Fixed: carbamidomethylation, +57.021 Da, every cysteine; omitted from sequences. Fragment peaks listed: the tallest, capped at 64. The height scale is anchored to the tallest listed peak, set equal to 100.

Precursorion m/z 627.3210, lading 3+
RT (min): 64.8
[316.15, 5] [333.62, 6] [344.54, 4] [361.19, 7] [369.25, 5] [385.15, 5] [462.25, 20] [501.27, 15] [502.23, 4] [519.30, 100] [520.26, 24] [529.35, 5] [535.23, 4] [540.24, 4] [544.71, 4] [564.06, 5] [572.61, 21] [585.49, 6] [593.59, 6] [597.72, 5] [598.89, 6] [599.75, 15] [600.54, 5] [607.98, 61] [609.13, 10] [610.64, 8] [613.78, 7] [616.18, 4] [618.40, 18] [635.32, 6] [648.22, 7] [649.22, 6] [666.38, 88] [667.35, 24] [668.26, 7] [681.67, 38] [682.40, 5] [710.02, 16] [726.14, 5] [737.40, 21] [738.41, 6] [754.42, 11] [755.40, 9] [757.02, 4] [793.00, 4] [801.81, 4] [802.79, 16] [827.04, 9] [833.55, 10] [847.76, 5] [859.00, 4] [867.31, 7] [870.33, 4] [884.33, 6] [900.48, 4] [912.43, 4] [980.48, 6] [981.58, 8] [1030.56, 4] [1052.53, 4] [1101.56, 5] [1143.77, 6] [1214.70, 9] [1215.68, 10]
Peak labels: 361.19 (y2 +WR), 462.25 (y3 +T), 519.30 (y4 +G), 666.38 (y5 +F), 737.40 (y6 +A), 900.48 (y7 +Y), 802.79 (y13^2), 754.42 (b6), 980.48 (b8 +PE), 572.61 (b9^2 +Y), 1214.70 (b10 +A), 607.98 (b10^2), 681.67 (b11^2 +F), 710.02 (b12^2 +G), 501.27 (y4-H2O), 833.55 (b7-H2O), 520.26 (y4 iso1), 667.35 (y5 iso1), 738.41 (y6 iso1)
Likeliest peptide: LYNLHIPEYAFGTWR
Posterior probability: 99%
Next best: nothing close
Chemical formula: C91H126N22O22
Precursor mass error: -0.3 ppm
Backbone bonds with an ion: 8 of 14
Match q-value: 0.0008
Order not fixed by the main ion series: L1-Y2, N3-I6, P7-E8, W14-R15

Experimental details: The biological source of the sample is Cutibacterium granulosum DSM 20700. The protease used was trypsin. Fragmentation by CID; spectra measured on Orbitrap Fusion Lumos. Fragment m/z values are accurate only to about 0.5.